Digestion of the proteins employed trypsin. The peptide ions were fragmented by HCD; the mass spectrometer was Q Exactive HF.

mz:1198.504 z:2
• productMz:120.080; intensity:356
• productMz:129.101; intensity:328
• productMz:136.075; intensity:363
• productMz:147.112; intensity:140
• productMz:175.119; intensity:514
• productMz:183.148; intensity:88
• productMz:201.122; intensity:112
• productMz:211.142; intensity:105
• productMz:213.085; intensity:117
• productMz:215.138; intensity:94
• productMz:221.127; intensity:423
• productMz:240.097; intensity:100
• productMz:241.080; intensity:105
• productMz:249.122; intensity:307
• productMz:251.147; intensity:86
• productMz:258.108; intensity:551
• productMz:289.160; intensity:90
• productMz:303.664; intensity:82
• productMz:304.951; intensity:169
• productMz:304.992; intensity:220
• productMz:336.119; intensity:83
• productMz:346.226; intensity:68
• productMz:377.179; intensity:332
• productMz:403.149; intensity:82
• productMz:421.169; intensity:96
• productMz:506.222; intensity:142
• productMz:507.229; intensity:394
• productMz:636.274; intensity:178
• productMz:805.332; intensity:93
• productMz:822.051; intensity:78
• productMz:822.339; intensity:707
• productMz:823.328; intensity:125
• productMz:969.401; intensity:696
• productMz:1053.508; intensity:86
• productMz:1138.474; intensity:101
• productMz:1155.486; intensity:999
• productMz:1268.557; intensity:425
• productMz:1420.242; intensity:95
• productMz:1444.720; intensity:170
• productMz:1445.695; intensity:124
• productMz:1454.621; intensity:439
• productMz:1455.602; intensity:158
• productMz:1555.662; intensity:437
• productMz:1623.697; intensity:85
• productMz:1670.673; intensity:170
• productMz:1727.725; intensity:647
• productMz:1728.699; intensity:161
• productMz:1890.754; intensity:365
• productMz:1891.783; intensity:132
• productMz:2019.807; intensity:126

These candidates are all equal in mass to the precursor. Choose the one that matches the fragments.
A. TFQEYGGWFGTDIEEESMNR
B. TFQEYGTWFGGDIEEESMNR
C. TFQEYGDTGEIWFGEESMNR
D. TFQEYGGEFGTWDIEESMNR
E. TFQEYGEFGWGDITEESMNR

TFQEYGDTGEIWFGEESMNR, choice C. Match counts for b and y ions: 10 for A, 9 for B, 15 for C, 9 for D and 9 for E.

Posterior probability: 99%
Peak labels:
- 120.080: imm. F
- 136.075: imm. Y
- 175.119: y1
- 221.127: a2
- 240.097: QE-H2O internal
- 249.122: b2
- 258.108: QE internal
- 289.160: y2
- 336.119: YGD internal
- 377.179: b3
- 421.169: QEY internal
- 506.222: b4
- 507.229: y4
- 636.274: y5
- 822.339: y7
- 823.328: b7-H2O
- 969.401: y8
- 1138.474: y9-NH3
- 1155.486: y9
- 1268.557: y10
- 1454.621: y12
- 1555.662: y13
- 1670.673: y14
- 1727.725: y15
- 1890.754: y16
- 2019.807: y17